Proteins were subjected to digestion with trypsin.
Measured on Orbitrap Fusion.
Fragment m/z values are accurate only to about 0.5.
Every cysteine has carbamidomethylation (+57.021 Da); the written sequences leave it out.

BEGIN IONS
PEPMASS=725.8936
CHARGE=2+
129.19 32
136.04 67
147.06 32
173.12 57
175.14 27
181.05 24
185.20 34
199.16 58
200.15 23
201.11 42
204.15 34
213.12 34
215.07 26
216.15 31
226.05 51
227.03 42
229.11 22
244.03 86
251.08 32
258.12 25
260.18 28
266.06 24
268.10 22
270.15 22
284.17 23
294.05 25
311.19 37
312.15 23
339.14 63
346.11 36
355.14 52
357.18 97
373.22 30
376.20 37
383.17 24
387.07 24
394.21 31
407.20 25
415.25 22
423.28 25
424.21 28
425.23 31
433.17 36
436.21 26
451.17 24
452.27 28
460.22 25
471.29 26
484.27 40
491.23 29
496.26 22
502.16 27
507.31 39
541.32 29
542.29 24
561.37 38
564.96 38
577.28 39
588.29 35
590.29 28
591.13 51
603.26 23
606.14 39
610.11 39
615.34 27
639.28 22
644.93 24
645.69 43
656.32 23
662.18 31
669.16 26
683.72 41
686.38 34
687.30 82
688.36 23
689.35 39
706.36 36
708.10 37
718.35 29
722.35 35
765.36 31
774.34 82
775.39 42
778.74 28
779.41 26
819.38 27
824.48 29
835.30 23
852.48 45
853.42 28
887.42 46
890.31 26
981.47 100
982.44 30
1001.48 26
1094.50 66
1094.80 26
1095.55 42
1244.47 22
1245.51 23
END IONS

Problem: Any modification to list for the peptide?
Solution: Nope.

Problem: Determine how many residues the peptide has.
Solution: Residues: 12.

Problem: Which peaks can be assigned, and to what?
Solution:
* 147.06 = y1 +K
* 260.18 = y2 +I
* 373.22 = y3 +L
* 460.22 = y4 +S
* 561.37 = y5 +T
* 689.35 = y6 +Q
* 852.48 = y7 +Y
* 981.47 = y8 +E
* 491.23 = y8(2+)
* 1094.50 = y9 +I
* 244.03 = b2 +EN
* 357.18 = b3 +L
* 890.31 = b7
* 226.05 = b2-H2O
* 339.14 = b3-H2O
* 452.27 = b4-H2O
* 216.15 = a2
* 136.04 = immonium Y
* 853.42 = y7 iso1
* 982.44 = y8 iso1

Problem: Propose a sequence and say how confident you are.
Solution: ENLIEYQTSLIK
Confidence: 99%
Other possibilities: none close

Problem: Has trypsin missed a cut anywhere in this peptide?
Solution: Zero.

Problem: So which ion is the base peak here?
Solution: For m/z 981.47, the assignment is y8: the last 8 residues (EYQTSLIK), charge 1+.